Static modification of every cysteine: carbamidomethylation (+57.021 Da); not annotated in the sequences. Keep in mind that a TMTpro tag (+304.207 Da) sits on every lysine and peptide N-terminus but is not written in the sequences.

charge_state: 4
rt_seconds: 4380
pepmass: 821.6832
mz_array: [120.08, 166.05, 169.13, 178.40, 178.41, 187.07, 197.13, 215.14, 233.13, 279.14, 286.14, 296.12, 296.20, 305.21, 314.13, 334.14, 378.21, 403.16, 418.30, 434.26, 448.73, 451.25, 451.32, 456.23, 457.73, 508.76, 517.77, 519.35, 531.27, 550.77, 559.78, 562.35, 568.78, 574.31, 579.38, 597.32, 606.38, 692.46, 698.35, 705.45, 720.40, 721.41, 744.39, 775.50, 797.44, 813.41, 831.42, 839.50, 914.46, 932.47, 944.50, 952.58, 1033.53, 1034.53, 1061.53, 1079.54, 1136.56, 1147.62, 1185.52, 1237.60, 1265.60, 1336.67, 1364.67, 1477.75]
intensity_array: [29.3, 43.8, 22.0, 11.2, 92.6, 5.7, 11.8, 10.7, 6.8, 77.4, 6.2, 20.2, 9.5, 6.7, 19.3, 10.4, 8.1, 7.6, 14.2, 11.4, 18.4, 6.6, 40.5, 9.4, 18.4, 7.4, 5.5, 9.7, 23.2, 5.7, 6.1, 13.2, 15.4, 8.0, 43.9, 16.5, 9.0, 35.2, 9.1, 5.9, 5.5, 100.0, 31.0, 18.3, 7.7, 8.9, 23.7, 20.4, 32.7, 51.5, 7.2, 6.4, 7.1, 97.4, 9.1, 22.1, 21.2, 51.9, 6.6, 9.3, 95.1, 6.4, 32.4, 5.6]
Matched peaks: internal DPT-H2O 296.12, internal PVV 296.20, tag ion 305.21, internal DPT 314.13, internal CLE 403.16, b1 418.30, y1 451.32, internal PVVC 456.23, b2 519.35, y2-NH3 562.35, y2 579.38, b3 606.38, y3 692.46, internal PVVCLE 698.35, b4 721.41, y4-CH4SO 775.50, y4 839.50, y5 952.58, b7 1034.53, b8 1147.62
Leading candidate: LTSDPTDIPVVCLESDNGNIM[Oxidation]IQK
Estimated probability: 90%
PTMs: oxidation on M21 | Chemical formula: C128[13C]14H237N31[15N]4O48S2 | Theoretical neutral mass: 3282.6973 Da | Backbone bonds with an ion: 11 of 23 | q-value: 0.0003 | Precursor neutral mass: 3282.704 Da

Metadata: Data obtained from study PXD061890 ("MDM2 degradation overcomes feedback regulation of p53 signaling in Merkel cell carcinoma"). The sample was taken from Homo sapiens. The digest was prepared with trypsin. Fragmentation by HCD; spectra measured on Orbitrap Fusion Lumos.